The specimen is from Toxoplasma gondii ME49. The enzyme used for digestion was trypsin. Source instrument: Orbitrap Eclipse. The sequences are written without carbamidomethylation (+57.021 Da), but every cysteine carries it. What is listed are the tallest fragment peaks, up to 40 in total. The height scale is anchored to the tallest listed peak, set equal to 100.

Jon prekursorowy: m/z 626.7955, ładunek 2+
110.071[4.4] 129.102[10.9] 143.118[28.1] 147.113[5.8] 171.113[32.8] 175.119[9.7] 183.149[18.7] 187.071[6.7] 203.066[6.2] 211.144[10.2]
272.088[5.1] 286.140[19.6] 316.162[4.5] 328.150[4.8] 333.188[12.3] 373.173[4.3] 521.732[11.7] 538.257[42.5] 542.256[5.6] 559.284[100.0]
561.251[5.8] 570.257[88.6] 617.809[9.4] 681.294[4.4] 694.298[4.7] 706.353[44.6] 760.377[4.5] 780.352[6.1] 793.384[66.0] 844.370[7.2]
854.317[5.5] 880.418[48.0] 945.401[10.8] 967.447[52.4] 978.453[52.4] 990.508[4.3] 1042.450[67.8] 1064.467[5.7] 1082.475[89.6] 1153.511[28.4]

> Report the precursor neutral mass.
Multiplying (m/z − 1.00728) by 2 gives a neutral mass of 1251.576 Da.

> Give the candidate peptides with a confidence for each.
- VADSSSFPETGR, confident

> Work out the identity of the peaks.
a2 = 143.12, b2 = 171.11, y1 = 175.12, int. AD = 187.07, int. DS = 203.07, b3 = 286.14, y3-NH3 = 316.16, int. PET = 328.15, y3 = 333.19, b4 = 373.17, y5-NH3 = 542.26, y5 = 559.28, b7 = 694.30, y6 = 706.35, y7 = 793.38, y8 = 880.42, y9 = 967.45, y10-H2O = 1064.47, y10 = 1082.48, y11 = 1153.51

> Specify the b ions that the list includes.
b2, b3, b4 and b7.

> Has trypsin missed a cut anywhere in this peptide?
It has none.

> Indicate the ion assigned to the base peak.
It is y5 at m/z 559.284: the last 5 residues (PETGR), charge 1+.

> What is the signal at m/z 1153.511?
You are looking at y11 at m/z 1153.511, which corresponds to the last 11 residues (ADSSSFPETGR), charge 1+.